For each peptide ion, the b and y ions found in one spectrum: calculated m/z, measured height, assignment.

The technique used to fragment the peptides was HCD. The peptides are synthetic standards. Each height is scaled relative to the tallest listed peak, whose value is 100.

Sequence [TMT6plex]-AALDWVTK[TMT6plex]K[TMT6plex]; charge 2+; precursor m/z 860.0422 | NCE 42
(301.2073,53%) b1+
(372.2444,56%) b2+
(376.2757,62%) y1+
(467.3285,1%) y4++
(485.3285,20%) b3+
(600.3555,100%) b4+
(617.8817,1%) y6++
(733.5336,16%) y2+
(786.4348,21%) b5+
(834.5813,24%) y3+
(885.5032,11%) b6+
(933.6497,11%) y4+
(1119.7290,14%) y5+
(1234.7560,6%) y6+
(1343.8087,1%) b8+
(1347.8401,3%) y7+
(1418.8772,4%) y8+

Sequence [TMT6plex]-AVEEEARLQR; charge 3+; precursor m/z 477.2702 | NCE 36
(175.1190,35%) y1+
(286.6850,2%) y4++
(301.2073,19%) b1+
(303.1775,10%) y2+
(322.2036,100%) y5++
(386.7249,22%) y6++
(400.2757,31%) b2+
(416.2616,19%) y3+
(451.2462,21%) y7++
(507.7745,13%) b7++
(515.7675,3%) y8++
(529.3184,39%) b3+
(564.3165,4%) b8++
(565.3016,9%) y9++
(628.3458,18%) b9++
(643.3998,1%) y5+
(658.3609,33%) b4+
(787.4035,25%) b5+
(858.4406,3%) b6+

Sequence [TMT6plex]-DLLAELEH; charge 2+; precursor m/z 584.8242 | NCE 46
(156.0768,100%) y1+
(285.1194,6%) y2+
(345.1971,38%) b1+
(398.2034,1%) y3+
(458.2812,42%) b2+
(571.3653,46%) b3+
(642.4024,46%) b4+
(771.4450,41%) b5+
(884.5291,4%) b6+

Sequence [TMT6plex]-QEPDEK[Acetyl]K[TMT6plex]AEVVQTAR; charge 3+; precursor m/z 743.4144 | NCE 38
(175.1190,68%) y1+
(246.1561,11%) y2+
(347.2037,13%) y3+
(358.2288,72%) b1+
(475.2623,15%) y4+
(487.2714,100%) b2+
(574.3307,19%) y5+
(615.8720,12%) y9++
(673.3992,23%) y6+
(678.3822,36%) b7++
(699.3511,59%) b4+
(700.9248,32%) y10++
(713.9008,21%) b8++
(765.4460,95%) y11++
(778.4221,79%) b9++
(802.4418,13%) y7+
(822.9595,6%) y12++
(827.9562,56%) b10++
(871.4859,95%) y13++
(873.4789,36%) y8+
(877.4905,32%) b11++
(936.0072,27%) y14++
(941.5198,17%) b12++
(992.0436,11%) b13++
(998.4992,7%) b6+
(1027.5621,23%) b14++
(1230.7367,7%) y9+

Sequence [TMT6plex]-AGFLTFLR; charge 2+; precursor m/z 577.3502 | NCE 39
(175.1190,100%) y1+
(288.2030,8%) y2+
(301.2073,20%) b1+
(358.2288,12%) b2+
(435.2714,7%) y3+
(505.2972,42%) b3+
(536.3191,8%) y4+
(618.3813,49%) b4+
(649.4032,6%) y5+
(719.4290,78%) b5+
(796.4716,4%) y6+
(853.4930,24%) y7+
(866.4974,34%) b6+
(979.5814,17%) b7+

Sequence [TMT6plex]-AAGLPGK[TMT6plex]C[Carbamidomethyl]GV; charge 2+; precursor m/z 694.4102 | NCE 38
(301.2073,39%) b1+
(372.2444,25%) b2+
(423.7389,6%) y6++
(429.2659,58%) b3+
(527.3447,12%) b7++
(542.3500,67%) b4+
(607.3600,7%) b8++
(749.4177,11%) y5+
(846.4705,100%) y6+
(959.5546,5%) y7+
(1016.5760,12%) y8+
(1087.6132,16%) y9+